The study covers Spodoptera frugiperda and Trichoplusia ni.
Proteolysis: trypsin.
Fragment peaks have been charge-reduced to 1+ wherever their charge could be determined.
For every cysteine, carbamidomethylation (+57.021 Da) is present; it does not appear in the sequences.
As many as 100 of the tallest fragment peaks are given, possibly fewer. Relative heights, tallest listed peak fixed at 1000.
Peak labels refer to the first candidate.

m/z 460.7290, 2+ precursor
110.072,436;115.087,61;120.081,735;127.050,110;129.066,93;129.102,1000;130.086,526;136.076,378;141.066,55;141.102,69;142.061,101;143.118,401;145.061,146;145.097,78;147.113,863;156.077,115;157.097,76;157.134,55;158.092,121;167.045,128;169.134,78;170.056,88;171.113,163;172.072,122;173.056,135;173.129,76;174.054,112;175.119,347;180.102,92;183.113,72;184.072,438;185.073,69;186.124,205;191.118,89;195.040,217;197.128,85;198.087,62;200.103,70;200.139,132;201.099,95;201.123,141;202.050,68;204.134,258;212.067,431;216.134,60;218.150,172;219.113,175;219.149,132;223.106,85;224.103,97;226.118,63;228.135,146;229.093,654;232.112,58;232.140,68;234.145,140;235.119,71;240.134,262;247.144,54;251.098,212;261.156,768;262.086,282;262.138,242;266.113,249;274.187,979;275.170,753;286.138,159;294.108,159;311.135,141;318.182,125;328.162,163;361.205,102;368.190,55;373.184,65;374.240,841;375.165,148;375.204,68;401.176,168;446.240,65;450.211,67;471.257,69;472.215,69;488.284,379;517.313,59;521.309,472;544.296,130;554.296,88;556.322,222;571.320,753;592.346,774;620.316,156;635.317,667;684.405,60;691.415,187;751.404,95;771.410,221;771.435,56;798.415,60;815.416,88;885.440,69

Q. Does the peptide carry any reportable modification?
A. Modified: yes (oxidation on M4).

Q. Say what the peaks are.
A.
  129.102 y1-18
  130.086 y1-17
  145.061 a2
  147.113 y1
  173.056 b2
  186.124 y2-18
  204.134 y2
  228.135 internal LGG
  261.156 y3
  286.138 b3
  374.240 y4
  471.257 y5-17
  488.284 y5
  571.320 y6-64
  635.317 y6
  684.405 y7-64

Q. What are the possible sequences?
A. DGIM(+15.99)NLGGK
Match probability: 0.99
Other candidates: n/a

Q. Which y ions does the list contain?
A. y1, y2, y3, y4, y5 and y6.

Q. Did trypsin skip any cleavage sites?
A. None were missed.

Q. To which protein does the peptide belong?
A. SFRICE_000254 (LOC118273839, A0A2H1W733, Spodoptera frugiperda), residues 307 to 315; it is shared, with other genes numbering 1.